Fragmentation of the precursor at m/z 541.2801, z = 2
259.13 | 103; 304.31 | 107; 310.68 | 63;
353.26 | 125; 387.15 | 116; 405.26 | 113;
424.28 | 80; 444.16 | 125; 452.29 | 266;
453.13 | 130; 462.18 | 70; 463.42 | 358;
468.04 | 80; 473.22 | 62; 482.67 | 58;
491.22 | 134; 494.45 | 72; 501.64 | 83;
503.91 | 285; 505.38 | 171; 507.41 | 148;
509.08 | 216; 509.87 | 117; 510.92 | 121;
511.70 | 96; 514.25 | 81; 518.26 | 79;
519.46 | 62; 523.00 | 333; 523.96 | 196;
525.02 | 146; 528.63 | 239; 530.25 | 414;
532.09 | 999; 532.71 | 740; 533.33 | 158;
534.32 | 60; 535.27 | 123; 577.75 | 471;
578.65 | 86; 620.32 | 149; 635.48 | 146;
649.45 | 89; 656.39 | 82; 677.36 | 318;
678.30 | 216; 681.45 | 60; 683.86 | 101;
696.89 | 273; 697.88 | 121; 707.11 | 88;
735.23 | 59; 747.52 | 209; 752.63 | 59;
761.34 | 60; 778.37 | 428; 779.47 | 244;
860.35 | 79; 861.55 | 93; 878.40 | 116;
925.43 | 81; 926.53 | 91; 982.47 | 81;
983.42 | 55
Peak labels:
533.33 y5
620.32 y6
310.68 y6^2+
677.36 y7
778.37 y8
925.43 y9
463.42 y9^2+
982.47 y10
304.31 b3
405.26 b4
462.18 b5
878.40 b9
387.15 b4-H2O
444.16 b5-H2O
860.35 b9-H2O
532.09 p-H2O^2+
534.32 y5 iso1
779.47 y8 iso1
983.42 y10 iso1
Proposed peptide: VGFTGSTEVGK
ID confidence: 0.99
Modified residues: none
Molecular formula: C47H76N12O17
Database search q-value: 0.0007
From protein: Aldehyde dehydrogenase domain-containing protein (KP509_24G037400, A0A8T2RTV5)
Protein's organism: Ceratopteris richardii
Measured neutral mass: 1080.546 Da
Residues the ladder does not order: T7-V9, G10-K11

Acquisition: organism=Ceratopteris richardii. Sample conditions: run type: fraction series; material: frond extract; extract: native extract, size exclusion chromatography. The sample was digested using trypsin. Instrument = Orbitrap Fusion. MS2 resolution: low (0.5 m/z tolerance).